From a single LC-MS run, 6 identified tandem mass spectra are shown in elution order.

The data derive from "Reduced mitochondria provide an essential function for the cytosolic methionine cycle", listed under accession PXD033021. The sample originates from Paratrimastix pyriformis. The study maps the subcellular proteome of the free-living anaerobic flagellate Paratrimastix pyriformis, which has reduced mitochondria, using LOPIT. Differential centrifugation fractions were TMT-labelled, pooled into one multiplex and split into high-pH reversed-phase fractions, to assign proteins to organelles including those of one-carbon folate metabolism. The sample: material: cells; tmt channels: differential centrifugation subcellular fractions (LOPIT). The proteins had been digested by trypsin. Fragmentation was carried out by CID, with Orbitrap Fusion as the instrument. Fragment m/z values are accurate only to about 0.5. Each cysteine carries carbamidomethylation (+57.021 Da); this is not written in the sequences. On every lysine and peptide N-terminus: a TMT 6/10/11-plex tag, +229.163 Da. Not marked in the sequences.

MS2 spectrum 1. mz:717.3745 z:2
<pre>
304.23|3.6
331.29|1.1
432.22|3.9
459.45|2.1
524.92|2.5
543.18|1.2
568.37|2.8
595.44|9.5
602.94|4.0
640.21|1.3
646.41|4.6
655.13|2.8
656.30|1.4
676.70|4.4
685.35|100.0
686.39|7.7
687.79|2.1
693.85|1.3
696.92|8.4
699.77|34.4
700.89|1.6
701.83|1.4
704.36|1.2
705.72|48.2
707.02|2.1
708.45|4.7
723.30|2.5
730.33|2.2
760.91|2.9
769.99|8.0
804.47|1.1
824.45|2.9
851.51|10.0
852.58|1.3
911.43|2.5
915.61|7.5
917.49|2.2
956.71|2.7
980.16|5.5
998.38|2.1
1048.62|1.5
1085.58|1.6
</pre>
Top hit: TM[+15.9949]PEGWVVNR
Match confidence: highly likely
Labelled peaks: 708.45 (precursor-H2O++) | 730.33 (y6)

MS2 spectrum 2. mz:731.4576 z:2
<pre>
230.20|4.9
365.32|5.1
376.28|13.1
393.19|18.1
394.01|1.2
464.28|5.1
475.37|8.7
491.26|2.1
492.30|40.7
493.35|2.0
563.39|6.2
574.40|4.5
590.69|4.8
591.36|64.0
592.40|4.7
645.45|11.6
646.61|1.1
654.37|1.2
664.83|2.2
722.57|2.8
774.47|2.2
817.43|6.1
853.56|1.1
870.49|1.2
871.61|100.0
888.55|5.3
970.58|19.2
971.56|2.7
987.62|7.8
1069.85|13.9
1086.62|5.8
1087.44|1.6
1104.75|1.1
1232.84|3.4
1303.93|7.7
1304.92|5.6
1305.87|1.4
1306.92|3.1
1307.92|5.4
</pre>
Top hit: YVVPEAVVK
Match confidence: almost certain
Labelled peaks: 365.32 (a1) | 376.28 (y1) | 393.19 (b1) | 394.01 (b1 isotope) | 464.28 (a2) | 475.37 (y2) | 492.30 (b2) | 493.35 (b2 isotope) | 563.39 (a3) | 574.40 (y3) | 591.36 (b3) | 592.40 (b3 isotope) | 645.45 (y4) | 646.61 (y4 isotope) | 722.57 (precursor-H2O++) | 774.47 (y5) | 817.43 (b5) | 853.56 (y6-H2O) | 870.49 (b6-H2O) | 871.61 (y6) | 888.55 (b6) | 970.58 (y7) | 971.56 (y7 isotope) | 987.62 (b7) | 1069.85 (y8) | 1086.62 (b8) | 1087.44 (b8 isotope)

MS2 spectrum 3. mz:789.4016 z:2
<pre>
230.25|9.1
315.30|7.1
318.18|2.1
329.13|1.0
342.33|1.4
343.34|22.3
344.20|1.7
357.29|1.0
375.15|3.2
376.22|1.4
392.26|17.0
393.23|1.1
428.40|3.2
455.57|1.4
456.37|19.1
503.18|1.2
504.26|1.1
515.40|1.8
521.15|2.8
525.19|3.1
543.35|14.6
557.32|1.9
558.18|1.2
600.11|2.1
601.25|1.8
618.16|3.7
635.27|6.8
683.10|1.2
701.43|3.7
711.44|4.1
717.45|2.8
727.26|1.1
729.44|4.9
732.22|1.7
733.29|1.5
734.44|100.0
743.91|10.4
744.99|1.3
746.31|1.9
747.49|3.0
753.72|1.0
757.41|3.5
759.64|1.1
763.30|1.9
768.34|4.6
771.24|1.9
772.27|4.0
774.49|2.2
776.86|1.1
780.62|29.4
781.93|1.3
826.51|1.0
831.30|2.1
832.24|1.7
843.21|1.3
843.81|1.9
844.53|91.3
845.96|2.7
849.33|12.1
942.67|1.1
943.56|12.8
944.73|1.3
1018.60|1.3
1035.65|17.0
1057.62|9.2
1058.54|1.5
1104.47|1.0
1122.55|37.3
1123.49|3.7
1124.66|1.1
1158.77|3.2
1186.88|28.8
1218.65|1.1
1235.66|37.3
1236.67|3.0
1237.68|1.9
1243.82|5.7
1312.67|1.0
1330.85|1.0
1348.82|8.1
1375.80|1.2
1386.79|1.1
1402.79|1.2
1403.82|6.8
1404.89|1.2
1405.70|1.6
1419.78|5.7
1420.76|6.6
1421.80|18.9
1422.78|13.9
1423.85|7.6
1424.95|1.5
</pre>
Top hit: LLSWDVNEGCR
Match confidence: almost certain
Labelled peaks: 315.30 (a1) | 343.34 (b1) | 375.15 (y3-NH3) | 392.26 (y3) | 393.23 (y3 isotope) | 428.40 (a2) | 456.37 (b2) | 521.15 (y4) | 543.35 (b3) | 635.27 (y5) | 701.43 (a4) | 711.44 (b4-H2O) | 717.45 (y6-NH3) | 729.44 (b4) | 734.44 (y6) | 780.62 (precursor-H2O++) | 831.30 (y7-H2O) | 844.53 (b5) | 849.33 (y7) | 943.56 (b6) | 944.73 (b6 isotope) | 1035.65 (y8) | 1057.62 (b7) | 1058.54 (b7 isotope) | 1122.55 (y9) | 1123.49 (y9 isotope) | 1158.77 (a8) | 1186.88 (b8) | 1235.66 (y10) | 1236.67 (y10 isotope) | 1243.82 (b9) | 1403.82 (b10) | 1404.89 (b10 isotope)

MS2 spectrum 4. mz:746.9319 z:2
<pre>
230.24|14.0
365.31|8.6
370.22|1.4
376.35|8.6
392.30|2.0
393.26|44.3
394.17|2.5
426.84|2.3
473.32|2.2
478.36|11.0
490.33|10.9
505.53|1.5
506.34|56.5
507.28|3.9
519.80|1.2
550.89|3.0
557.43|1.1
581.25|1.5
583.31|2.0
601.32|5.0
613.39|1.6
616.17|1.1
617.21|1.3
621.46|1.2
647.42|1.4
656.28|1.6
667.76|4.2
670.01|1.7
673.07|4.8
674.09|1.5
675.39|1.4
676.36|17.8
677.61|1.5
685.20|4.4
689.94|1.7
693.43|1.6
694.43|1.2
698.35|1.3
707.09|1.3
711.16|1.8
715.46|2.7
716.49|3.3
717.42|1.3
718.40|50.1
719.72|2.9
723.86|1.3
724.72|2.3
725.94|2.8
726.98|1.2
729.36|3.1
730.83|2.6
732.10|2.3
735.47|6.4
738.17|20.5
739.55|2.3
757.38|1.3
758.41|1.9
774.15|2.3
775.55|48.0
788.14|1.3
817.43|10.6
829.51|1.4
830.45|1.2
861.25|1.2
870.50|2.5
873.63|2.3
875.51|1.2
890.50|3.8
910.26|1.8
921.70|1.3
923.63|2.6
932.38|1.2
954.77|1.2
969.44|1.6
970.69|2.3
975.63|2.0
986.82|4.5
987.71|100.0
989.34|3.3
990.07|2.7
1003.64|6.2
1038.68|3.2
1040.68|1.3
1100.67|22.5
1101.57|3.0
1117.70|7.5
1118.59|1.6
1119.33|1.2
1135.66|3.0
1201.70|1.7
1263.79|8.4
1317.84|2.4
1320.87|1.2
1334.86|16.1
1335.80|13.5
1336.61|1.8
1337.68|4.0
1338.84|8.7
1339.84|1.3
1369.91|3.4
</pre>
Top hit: YLPDVWNK
Match confidence: almost certain
Labelled peaks: 365.31 (a1) | 376.35 (y1) | 393.26 (b1) | 394.17 (b1 isotope) | 473.32 (y2-NH3) | 478.36 (a2) | 490.33 (y2) | 506.34 (b2) | 507.28 (b2 isotope) | 550.89 (y7++) | 676.36 (y3) | 718.40 (b4) | 738.17 (precursor-H2O++) | 775.55 (y4) | 817.43 (b5) | 890.50 (y5) | 975.63 (a6) | 987.71 (y6) | 1003.64 (b6) | 1100.67 (y7) | 1101.57 (y7 isotope) | 1117.70 (b7) | 1118.59 (b7 isotope)

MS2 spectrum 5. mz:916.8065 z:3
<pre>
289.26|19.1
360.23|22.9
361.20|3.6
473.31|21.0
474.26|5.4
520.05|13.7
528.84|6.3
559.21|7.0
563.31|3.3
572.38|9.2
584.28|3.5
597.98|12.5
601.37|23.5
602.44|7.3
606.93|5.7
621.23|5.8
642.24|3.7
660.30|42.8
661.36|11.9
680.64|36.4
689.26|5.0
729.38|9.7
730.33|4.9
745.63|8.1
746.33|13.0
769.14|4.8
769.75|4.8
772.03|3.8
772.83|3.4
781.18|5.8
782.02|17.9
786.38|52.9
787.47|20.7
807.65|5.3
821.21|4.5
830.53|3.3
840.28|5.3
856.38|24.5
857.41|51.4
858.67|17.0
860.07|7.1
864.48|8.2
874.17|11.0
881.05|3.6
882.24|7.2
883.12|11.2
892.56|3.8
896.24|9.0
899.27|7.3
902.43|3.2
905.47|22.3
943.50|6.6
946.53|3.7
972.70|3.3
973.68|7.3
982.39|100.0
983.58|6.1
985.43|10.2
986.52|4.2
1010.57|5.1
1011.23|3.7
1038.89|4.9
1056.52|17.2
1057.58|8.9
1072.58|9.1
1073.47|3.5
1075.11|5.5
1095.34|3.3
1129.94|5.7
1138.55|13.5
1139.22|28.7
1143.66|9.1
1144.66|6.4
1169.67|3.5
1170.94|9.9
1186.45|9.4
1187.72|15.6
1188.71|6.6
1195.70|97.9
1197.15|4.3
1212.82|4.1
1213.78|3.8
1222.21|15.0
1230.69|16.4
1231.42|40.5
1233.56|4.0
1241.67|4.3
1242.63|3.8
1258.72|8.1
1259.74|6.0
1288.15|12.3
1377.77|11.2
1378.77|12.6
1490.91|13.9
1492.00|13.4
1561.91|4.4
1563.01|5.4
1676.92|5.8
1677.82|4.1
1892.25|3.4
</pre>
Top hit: EEATPVSLSSFLADSQAGQQLANR
Match confidence: almost certain
Labelled peaks: 289.26 (y2) | 360.23 (y3) | 361.20 (y3 isotope) | 473.31 (y4) | 474.26 (y4 isotope) | 559.21 (b3) | 572.38 (b9++) | 584.28 (y5-NH3) | 601.37 (y5) | 602.44 (y5 isotope) | 660.30 (b4) | 661.36 (b4 isotope) | 729.38 (y6) | 730.33 (y6 isotope) | 746.33 (b12++) | 786.38 (y7) | 787.47 (y7 isotope) | 856.38 (b6) | 857.41 (y8) | 943.50 (b7) | 946.53 (b16++) | 982.39 (b17++) | 985.43 (y9) | 986.52 (y9 isotope) | 1010.57 (b18++) | 1056.52 (b8) | 1057.58 (b8 isotope) | 1072.58 (y10) | 1073.47 (y10 isotope) | 1138.55 (b20++) | 1143.66 (b9) | 1144.66 (b9 isotope) | 1169.67 (y11-H2O) | 1187.72 (y11) | 1188.71 (y11 isotope) | 1195.70 (y23++) | 1230.69 (b10 or b22++) | 1258.72 (y12) | 1259.74 (y12 isotope) | 1377.77 (b11) | 1490.91 (b12) | 1492.00 (b12 isotope) | 1561.91 (b13) | 1676.92 (b14) | 1677.82 (b14 isotope)

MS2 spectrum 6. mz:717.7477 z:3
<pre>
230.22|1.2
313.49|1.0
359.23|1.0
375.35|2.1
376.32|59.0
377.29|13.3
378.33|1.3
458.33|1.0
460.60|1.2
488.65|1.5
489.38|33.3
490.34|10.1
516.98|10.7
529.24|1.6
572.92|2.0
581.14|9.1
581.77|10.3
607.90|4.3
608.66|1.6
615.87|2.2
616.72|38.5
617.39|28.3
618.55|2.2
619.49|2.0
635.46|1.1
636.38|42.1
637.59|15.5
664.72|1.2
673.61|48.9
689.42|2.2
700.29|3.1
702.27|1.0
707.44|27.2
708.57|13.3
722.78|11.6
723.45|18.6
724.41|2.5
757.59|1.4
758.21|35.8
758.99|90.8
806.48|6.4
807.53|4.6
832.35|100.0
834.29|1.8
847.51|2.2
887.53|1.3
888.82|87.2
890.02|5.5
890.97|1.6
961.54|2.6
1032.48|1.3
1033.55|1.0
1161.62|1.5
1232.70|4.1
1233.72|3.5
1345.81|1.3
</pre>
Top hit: DIAGGGFNAEALVAFLK
Match confidence: almost certain
Labelled peaks: 376.32 (y1) | 377.29 (y1 isotope) | 458.33 (b2) | 489.38 (y2) | 490.34 (y2 isotope) | 516.98 (b9++) | 581.77 (b10++) | 607.90 (b11-H2O++) | 616.72 (b11++) | 636.38 (y3) | 673.61 (b12++) | 689.42 (y4-H2O) | 700.29 (b6) | 707.44 (y4) | 708.57 (y4 isotope) | 722.78 (b13++) | 758.21 (b14++) | 806.48 (y5) | 832.35 (b15++) | 888.82 (b16++) | 961.54 (b8) | 1032.48 (b9) | 1033.55 (b9 isotope) | 1161.62 (b10) | 1232.70 (b11) | 1233.72 (b11 isotope)